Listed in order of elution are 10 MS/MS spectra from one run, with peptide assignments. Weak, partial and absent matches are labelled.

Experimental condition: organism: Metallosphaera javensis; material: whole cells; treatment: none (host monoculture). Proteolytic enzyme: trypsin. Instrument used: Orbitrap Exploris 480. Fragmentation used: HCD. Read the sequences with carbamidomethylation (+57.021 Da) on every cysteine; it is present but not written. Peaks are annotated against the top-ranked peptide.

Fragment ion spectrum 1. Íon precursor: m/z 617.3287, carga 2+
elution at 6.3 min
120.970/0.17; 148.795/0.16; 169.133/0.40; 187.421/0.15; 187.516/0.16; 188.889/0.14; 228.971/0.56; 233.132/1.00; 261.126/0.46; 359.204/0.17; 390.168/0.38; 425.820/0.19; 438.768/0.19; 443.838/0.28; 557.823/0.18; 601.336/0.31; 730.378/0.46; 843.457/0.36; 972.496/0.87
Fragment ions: {"y6": 730.378, "b7": 843.457, "b8": 972.496}
Top candidate: FLELPKDENK with an M+1 precursor
Probability: 60%

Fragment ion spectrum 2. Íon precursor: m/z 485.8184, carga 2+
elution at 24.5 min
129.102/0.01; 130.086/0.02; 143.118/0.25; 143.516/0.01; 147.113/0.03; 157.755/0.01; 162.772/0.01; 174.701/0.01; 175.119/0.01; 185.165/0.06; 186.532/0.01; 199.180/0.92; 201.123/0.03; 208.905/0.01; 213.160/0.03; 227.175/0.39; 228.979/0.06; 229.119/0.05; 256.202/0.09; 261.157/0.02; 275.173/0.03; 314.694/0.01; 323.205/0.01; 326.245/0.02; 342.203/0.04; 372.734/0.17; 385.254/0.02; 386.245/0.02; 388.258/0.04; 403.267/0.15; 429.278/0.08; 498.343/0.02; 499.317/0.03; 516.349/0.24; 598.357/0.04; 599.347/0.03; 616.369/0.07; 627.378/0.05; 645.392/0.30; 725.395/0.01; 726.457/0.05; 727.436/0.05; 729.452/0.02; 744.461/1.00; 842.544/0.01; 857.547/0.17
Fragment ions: {"y1": 147.113, "y2": 261.157, "y3": 403.267, "y4": 516.349, "y5": 645.392, "y5^2": 323.205, "y6": 744.461, "y6^2": 372.734, "y7": 857.547, "y7^2": 429.278, "b2": 227.175, "b3": 326.245, "y1-18": 129.102, "y1-17": 130.086, "y3-18": 385.254, "y3-17": 386.245, "y4-18": 498.343, "y5-18": 627.378, "y6-18": 726.457, "y6-17": 727.436, "a2": 199.180, "internal-IV-28": 185.165, "internal-VE-28": 201.123, "internal-IV": 213.160, "internal-VE": 229.119, "internal-IK[Methyl]": 256.202, "internal-IVE": 342.203}
Top candidate: IIVEIK[Methyl]NK
Probability: 90%

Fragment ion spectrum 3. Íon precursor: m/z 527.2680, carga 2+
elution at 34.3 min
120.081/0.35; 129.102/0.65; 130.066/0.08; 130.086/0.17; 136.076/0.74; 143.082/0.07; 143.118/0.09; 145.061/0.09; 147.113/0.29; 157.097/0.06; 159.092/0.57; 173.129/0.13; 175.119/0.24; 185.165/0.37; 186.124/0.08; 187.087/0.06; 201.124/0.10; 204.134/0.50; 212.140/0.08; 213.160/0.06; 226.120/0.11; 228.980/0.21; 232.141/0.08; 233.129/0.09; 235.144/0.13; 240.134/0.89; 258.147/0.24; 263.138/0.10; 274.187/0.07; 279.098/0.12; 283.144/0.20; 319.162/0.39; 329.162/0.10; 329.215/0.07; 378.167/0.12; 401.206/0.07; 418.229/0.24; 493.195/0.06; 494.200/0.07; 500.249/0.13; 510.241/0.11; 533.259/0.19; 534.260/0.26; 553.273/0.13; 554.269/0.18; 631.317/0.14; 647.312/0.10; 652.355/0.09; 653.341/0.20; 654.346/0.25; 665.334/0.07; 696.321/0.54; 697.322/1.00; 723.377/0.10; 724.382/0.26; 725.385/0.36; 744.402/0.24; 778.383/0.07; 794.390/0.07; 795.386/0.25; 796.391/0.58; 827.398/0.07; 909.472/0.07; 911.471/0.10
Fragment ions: {"y1": 147.113, "y2": 204.134, "y3": 319.162, "y4": 418.229, "y5": 533.259, "y6": 696.321, "y7": 795.386, "b2": 145.061, "b3": 258.147, "y1-18": 129.102, "y1-17": 130.086, "y2-18": 186.124, "y4-17": 401.206, "b3-18": 240.134, "internal-VYD": 378.167, "internal-YDVD": 493.195, "immonium Y": 136.076, "y5 isotope": 534.260, "y6 isotope": 697.322, "y7 isotope": 796.391}
Top candidate: GSLVYDVDGK with an M+1 precursor
Probability: 99%

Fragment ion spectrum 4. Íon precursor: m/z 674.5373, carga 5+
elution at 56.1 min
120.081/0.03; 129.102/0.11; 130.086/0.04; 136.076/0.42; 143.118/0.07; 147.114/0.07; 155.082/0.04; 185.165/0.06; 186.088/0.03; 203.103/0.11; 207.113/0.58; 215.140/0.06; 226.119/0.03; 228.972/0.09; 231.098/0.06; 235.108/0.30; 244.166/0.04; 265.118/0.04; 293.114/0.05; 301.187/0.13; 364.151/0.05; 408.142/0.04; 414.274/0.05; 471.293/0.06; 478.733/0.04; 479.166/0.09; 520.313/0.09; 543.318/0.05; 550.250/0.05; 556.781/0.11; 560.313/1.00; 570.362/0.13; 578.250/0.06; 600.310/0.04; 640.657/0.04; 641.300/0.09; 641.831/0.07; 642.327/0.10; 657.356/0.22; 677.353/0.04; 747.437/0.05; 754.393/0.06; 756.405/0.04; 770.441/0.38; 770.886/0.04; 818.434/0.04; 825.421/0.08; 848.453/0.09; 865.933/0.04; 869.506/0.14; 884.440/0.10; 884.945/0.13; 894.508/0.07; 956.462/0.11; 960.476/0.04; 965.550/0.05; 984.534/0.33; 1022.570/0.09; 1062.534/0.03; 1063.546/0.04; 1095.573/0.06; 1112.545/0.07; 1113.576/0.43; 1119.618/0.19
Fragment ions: {"y1": 147.114, "y6": 641.300, "y7": 754.393, "y8": 825.421, "y9": 956.462, "y9^2": 478.733, "y11": 1112.545, "y11^2": 556.781, "y13^2": 641.831, "y14^2": 677.353, "y1-18": 129.102, "y1-17": 130.086, "b3-18^2": 120.081, "immonium Y": 136.076, "y13^2 isotope": 642.327}
Top candidate: AKGSLVYDVDGKEYIDM[Oxidation]NAGIGVMALGHGNEK with an M+1 precursor
Probability: 85%
Lower-ranked matches: AKGSLVYDVDGKEYIDM[Oxidation]N[Deamidated]AGIGVMALGHGNEK (5%)
Deamidation and a 13C precursor both add about 1 Da.

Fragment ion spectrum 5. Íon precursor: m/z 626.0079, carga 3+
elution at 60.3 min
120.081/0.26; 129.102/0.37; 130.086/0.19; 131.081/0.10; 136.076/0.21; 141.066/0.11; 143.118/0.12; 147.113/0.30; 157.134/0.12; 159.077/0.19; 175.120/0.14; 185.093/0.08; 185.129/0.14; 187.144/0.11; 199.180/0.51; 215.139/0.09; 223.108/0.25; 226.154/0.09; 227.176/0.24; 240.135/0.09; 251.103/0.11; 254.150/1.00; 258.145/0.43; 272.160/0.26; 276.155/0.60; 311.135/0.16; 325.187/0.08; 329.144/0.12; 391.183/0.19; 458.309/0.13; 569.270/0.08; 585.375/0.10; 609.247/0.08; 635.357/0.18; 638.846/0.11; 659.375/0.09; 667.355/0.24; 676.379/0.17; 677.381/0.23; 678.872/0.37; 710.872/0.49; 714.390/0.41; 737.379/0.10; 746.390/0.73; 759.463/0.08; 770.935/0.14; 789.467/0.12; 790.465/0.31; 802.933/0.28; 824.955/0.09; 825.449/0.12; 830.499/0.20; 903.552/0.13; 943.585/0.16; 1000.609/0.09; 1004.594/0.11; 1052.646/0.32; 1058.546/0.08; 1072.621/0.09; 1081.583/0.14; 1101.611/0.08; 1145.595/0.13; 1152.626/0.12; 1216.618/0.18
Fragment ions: {"y1": 147.113, "y2": 276.155, "y3": 391.183, "y6": 759.463, "y7": 830.499, "y8": 943.585, "y9": 1072.621, "y11^2": 638.846, "y12^2": 667.355, "y13^2": 710.872, "y14^2": 746.390, "y15^2": 802.933, "b2": 159.077, "b3": 272.160, "y1-18": 129.102, "y1-17": 130.086, "y2-18": 258.145, "y12-64^2": 635.357, "y13-64^2": 678.872, "y14-64^2": 714.390, "y14-18^2": 737.379, "y15-64^2": 770.935, "b2-18": 141.066, "b3-18": 254.150, "a2": 131.081, "internal-IA-28": 157.134, "internal-IA": 185.129, "internal-TI-28": 187.144, "internal-II-28": 199.180, "internal-TI": 215.139, "internal-II": 227.176}
Top candidate: GTIIASGGM[Oxidation]ELAK[Methyl]LIDEK
Probability: 85%

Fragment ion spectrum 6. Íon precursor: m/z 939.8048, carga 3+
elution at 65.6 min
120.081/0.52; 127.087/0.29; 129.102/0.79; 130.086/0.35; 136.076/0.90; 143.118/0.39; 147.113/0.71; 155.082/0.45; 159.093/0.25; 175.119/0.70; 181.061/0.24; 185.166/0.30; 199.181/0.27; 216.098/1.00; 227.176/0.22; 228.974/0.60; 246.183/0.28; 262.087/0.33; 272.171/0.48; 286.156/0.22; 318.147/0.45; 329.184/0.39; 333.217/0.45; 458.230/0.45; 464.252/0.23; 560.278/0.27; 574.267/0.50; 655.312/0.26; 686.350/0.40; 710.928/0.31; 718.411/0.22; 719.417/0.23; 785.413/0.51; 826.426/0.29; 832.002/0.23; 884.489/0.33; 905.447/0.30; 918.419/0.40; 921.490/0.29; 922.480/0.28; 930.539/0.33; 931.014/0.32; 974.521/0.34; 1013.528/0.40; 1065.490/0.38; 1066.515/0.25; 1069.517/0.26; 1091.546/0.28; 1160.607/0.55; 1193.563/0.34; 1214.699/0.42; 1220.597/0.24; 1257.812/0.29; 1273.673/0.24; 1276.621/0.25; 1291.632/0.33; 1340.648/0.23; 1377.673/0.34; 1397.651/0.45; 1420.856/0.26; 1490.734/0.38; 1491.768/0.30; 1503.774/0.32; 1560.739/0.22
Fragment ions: {"y1": 175.119, "y2": 272.171, "y4": 458.230, "y6": 686.350, "y7": 785.413, "y8": 884.489, "y9": 1013.528, "y10": 1160.607, "y11": 1291.632, "y13": 1490.734, "y19^2": 1069.517, "b5-17": 464.252, "b11-17": 1066.515, "immonium F": 120.081}
Top candidate: VNGPLVVAEGM[Oxidation]KDAQMFEVVEVGEPR with an M+1 precursor
Probability: 85%

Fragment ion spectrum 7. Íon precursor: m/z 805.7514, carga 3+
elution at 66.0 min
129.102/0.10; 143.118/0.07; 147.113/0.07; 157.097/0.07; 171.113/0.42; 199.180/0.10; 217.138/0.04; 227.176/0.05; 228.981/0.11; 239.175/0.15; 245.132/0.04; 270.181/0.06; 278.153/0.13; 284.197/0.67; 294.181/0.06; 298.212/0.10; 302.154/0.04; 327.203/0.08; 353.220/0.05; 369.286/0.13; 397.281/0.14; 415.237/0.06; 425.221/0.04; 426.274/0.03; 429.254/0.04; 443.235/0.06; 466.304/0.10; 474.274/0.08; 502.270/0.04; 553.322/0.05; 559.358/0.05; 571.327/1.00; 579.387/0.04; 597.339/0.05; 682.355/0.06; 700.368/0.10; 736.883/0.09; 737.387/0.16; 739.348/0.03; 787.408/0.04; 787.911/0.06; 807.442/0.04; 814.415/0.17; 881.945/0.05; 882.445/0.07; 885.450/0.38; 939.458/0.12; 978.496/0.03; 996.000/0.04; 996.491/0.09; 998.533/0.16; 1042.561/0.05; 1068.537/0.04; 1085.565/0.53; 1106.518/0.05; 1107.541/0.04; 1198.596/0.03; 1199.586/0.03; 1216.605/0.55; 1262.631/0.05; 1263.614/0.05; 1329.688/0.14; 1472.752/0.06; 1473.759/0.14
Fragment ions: {"y4": 559.358, "y11": 1262.631, "y13": 1472.752, "y13^2": 736.883, "y14^2": 787.408, "b2": 157.097, "b3": 270.181, "b4": 327.203, "b5": 426.274, "a2": 129.102, "y14^2 isotope": 787.911}
Top candidate: GVLGVIDGMTPLGVESESDIK[Methyl]ER
Probability: 30%
Lower-ranked matches: GVLGVIDGMTPLGVESESDIKE[Methyl]R (10%)
Same sequence; the site is what is uncertain.

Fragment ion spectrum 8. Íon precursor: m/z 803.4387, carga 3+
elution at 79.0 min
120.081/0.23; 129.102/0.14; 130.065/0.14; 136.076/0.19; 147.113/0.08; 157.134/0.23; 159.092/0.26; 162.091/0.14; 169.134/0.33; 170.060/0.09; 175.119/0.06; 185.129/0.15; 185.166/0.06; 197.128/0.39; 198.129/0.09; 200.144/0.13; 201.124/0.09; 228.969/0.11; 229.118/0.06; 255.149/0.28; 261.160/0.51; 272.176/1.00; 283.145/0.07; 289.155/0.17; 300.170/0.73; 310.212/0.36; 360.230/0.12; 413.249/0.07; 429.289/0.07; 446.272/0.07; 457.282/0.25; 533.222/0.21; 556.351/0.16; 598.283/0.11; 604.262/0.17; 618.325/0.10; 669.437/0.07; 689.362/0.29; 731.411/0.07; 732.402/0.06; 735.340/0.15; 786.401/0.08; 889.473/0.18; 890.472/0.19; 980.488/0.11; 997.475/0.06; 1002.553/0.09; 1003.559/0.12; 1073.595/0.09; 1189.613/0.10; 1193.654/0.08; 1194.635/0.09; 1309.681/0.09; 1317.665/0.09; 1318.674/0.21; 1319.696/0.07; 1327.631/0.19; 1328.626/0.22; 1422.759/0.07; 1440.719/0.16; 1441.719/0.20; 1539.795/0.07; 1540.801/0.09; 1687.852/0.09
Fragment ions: {"y5": 598.283, "y6": 735.340, "y8": 997.475, "y12": 1327.631, "y13": 1440.719, "y14": 1539.795, "b2": 300.170, "b3": 413.249, "a2": 272.176, "internal-IPV": 310.212, "internal-VLF": 360.230, "internal-PVLF": 457.282, "internal-PVLFV": 556.351, "internal-PVLFVL": 669.437, "immonium F": 120.081, "immonium Y": 136.076, "immonium W": 159.092, "y12 isotope": 1328.626, "y13 isotope": 1441.719, "y14 isotope": 1540.801}
Top candidate: WLIPVLFVLGSSVYVHHIVDD
Probability: 90%

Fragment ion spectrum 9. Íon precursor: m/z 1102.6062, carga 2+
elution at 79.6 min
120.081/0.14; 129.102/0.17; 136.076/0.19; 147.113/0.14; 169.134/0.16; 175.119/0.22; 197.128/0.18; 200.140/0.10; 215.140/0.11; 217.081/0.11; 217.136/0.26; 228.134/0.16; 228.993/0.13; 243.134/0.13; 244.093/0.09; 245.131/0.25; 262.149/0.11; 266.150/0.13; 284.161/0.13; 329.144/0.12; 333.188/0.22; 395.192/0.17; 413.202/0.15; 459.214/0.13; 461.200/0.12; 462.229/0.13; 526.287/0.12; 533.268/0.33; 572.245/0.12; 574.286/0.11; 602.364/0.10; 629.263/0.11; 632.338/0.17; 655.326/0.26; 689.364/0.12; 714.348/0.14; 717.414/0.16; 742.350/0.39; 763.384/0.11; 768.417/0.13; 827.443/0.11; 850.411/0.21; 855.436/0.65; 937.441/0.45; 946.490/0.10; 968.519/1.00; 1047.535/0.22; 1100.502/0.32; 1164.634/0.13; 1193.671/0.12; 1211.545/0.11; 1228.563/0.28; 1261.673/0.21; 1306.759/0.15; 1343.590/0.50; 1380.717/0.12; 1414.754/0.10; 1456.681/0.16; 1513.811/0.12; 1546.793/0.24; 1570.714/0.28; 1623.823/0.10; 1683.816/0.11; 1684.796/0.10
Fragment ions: {"y1": 175.119, "y5": 602.364, "y10": 1193.671, "y11": 1306.759, "b3": 329.144, "immonium F": 120.081}
Top candidate: VNDLLDEVIMTVLFPSTK[Methyl]R
Probability: 35%

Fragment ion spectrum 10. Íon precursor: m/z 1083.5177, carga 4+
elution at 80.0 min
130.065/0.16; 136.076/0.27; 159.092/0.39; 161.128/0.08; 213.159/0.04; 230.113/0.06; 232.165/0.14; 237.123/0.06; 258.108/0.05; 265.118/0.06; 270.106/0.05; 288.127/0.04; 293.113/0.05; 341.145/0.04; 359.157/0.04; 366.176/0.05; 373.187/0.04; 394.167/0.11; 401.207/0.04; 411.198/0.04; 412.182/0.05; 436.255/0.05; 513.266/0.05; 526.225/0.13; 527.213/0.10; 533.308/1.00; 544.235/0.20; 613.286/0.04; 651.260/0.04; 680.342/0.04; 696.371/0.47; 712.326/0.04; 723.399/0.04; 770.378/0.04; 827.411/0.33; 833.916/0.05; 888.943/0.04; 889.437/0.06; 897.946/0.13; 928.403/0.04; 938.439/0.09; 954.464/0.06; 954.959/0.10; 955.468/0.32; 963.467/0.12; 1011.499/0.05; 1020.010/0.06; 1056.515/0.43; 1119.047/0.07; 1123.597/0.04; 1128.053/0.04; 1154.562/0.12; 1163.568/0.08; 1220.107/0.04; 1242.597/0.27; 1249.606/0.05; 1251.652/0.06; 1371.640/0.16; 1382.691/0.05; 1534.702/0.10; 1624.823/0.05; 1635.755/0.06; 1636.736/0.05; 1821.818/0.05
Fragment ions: nothing assigned
Top candidate: no peptide assigned